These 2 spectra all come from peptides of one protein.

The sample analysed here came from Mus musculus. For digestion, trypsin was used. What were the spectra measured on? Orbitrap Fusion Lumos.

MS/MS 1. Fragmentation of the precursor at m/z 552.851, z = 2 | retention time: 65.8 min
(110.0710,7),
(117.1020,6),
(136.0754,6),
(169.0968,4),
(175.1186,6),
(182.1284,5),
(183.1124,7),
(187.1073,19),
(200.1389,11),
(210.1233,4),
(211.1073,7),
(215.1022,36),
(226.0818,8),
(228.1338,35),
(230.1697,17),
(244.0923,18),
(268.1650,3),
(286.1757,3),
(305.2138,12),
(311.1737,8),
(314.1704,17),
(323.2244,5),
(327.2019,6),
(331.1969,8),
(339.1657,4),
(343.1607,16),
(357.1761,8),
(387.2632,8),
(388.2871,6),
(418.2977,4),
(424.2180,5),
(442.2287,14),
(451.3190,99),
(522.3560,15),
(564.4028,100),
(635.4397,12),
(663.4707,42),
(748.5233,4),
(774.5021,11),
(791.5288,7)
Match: VDVQVLK[+304.2071]
Probability correct: 0.98
Marked peaks:
(110.0710,7) = ?,
(117.1020,6) = ?,
(136.0754,6) = ?,
(169.0968,4) = ?,
(175.1186,6) = ?,
(182.1284,5) = ?,
(183.1124,7) = ?,
(187.1073,19) = a2,
(200.1389,11) = int(VQ-CO),
(210.1233,4) = ?,
(211.1073,7) = ?,
(215.1022,36) = b2,
(226.0818,8) = ?,
(228.1338,35) = int(VQ),
(230.1697,17) = ?,
(244.0923,18) = ?,
(268.1650,3) = ?,
(286.1757,3) = a3,
(305.2138,12) = intact tag,
(311.1737,8) = ?,
(314.1704,17) = b3,
(323.2244,5) = ?,
(327.2019,6) = int(VQV),
(331.1969,8) = ?,
(339.1657,4) = ?,
(343.1607,16) = int(DVQ),
(357.1761,8) = ?,
(387.2632,8) = ?,
(388.2871,6) = ?,
(418.2977,4) = ?,
(424.2180,5) = b4-H2O,
(442.2287,14) = b4,
(451.3190,99) = y1,
(522.3560,15) = ?,
(564.4028,100) = y2,
(635.4397,12) = ?,
(663.4707,42) = y3,
(748.5233,4) = ?,
(774.5021,11) = y4-NH3,
(791.5288,7) = y4

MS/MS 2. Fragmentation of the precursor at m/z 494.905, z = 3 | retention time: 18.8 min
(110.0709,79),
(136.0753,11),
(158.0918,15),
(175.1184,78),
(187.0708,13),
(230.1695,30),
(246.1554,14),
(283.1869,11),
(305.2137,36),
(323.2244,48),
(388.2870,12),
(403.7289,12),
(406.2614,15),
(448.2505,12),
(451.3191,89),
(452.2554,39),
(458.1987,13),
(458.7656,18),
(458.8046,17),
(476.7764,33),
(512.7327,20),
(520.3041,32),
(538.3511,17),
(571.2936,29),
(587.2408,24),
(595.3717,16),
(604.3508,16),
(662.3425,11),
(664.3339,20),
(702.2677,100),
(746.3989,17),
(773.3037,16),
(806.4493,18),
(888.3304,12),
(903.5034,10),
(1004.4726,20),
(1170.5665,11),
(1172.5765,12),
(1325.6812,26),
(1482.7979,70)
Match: DRGEEDADGSK[+304.2071]
Probability correct: 0.99
Marked peaks:
(110.0709,79) = ?,
(136.0753,11) = ?,
(158.0918,15) = ?,
(175.1184,78) = ?,
(187.0708,13) = ?,
(230.1695,30) = ?,
(246.1554,14) = ?,
(283.1869,11) = ?,
(305.2137,36) = intact tag,
(323.2244,48) = ?,
(388.2870,12) = ?,
(403.7289,12) = ?,
(406.2614,15) = ?,
(448.2505,12) = ?,
(451.3191,89) = y1,
(452.2554,39) = ?,
(458.1987,13) = b4,
(458.7656,18) = ?,
(458.8046,17) = ?,
(476.7764,33) = ?,
(512.7327,20) = ?,
(520.3041,32) = ?,
(538.3511,17) = y2,
(571.2936,29) = ?,
(587.2408,24) = b5,
(595.3717,16) = y3,
(604.3508,16) = ?,
(662.3425,11) = ?,
(664.3339,20) = ?,
(702.2677,100) = b6,
(746.3989,17) = ?,
(773.3037,16) = b7,
(806.4493,18) = ?,
(888.3304,12) = b8,
(903.5034,10) = ?,
(1004.4726,20) = ?,
(1170.5665,11) = ?,
(1172.5765,12) = ?,
(1325.6812,26) = ?,
(1482.7979,70) = ?

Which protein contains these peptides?
Eukaryotic translation initiation factor 4 gamma 1 (Eif4g1, Q6NZJ6).